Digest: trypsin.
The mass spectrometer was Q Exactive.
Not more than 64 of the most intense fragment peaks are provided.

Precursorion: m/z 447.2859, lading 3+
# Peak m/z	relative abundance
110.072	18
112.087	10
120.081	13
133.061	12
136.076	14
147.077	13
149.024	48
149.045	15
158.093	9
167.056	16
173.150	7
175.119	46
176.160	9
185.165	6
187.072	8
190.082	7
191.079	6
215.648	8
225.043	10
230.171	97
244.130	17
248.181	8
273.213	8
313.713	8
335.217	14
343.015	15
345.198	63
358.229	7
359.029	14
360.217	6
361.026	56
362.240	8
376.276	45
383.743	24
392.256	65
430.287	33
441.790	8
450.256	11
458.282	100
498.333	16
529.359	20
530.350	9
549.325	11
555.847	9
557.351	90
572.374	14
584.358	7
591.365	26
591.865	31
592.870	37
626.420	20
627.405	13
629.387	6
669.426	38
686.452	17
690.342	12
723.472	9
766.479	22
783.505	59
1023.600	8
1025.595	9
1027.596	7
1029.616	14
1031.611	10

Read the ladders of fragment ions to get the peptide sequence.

A neutral mass of 1338.836 Da follows from the precursor at m/z 447.2859 with charge 3+.

y ladder from the C-terminus, baseline water + proton = 19.018:
y1 175.119: +156.101 = R
y 686.452: +511.333 = a gap that this step does not resolve
y 783.505: +97.053 = P
Last y ion to whole peptide (MH+): 556.34 = a gap that this step does not resolve

With a proton (1.007) as the starting point, the b ladder from the N-terminus reads:
b1 345.198: +344.191 = D with the terminal +229.16
b2 458.282: +113.084 = L/I
b3 557.351: +99.069 = V

Sequence with mass gaps: [TMT6plex]-DLVP<511.333>R. Leu and Ile weigh the same, so both are written L.

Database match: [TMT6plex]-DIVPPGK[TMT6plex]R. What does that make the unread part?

PGK[TMT6plex] weighs 511.332, for the gap of 511.333.
The whole peptide comes to 1338.839 Da, against 1338.836 measured.

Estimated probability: 99%
Fragment assignments:
  175.119 y1 +R
  686.452 y4 +PGK[TMT6plex]
  783.505 y5 +P
  392.256 y5++
  441.790 y6++ +V
  498.333 y7++ +I
  345.198 b1 +[TMT6plex]-D
  458.282 b2 +I
  557.351 b3 +V
  158.093 y1-NH3
  572.374 y3-NH3
  669.426 y4-NH3
  335.217 y4-NH3++
  766.479 y5-NH3
  383.743 y5-NH3++
  430.287 a2
  529.359 a3
  112.087 imm R-NH3
  230.171 intact tag